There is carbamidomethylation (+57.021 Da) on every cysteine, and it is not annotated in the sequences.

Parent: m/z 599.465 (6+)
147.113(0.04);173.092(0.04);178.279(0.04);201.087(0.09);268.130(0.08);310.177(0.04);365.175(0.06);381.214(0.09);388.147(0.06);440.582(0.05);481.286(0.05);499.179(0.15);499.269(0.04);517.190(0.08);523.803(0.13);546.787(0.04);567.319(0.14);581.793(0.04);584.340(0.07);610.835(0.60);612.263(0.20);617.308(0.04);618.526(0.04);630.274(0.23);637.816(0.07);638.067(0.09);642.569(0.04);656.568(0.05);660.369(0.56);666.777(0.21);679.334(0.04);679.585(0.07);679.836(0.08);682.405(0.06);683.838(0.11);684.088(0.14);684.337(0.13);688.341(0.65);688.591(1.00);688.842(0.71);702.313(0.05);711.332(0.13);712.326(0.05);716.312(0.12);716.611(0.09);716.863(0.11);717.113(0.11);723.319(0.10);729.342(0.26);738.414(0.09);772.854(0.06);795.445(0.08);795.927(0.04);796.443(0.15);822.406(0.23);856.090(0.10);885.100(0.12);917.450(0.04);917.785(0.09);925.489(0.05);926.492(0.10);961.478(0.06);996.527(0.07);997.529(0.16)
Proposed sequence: ESDGQLVLPSTPAHTHSDEDGVVSSPPQRHRQK
Estimated probability: 99%
Alternative assignments: -
Intensity explained: 39%; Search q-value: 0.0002; Source protein: Guanine nucleotide exchange protein SMCR8 (SMCR8, Q8TEV9); Taxon: Homo sapiens; Neutral mass: 3590.746 Da; Residues the ladder does not order: E1-Q5, P12-H14, T15-H16, S17-E19, G21-V22, P26-Q32
Ions assigned:
m/z 147.11: y1
m/z 523.80: y8^2+
m/z 567.32: y9^2+
m/z 610.84: y10^2+
m/z 660.37: y11^2+
m/z 440.58: y11^3+
m/z 738.41: y13^2+
m/z 795.93: y14^2+
m/z 961.48: y17^2+
m/z 822.41: y22^3+
m/z 856.09: y23^3+
m/z 885.10: y24^3+
m/z 917.45: y25^3+
m/z 517.19: b5
m/z 630.27: b6
m/z 729.34: b7
m/z 716.86: b14^2+
m/z 499.18: b5-H2O
m/z 612.26: b6-H2O
m/z 711.33: b7-H2O
m/z 388.15: SDGQ internal
m/z 917.79: y25^3+ iso1

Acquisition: Species in the dataset: Homo sapiens and Mus musculus. Conditions of this sample: genotype: JMJD5 wild type. enzyme=trypsin. MS/MS on Orbitrap Fusion Lumos, fragmentation by HCD.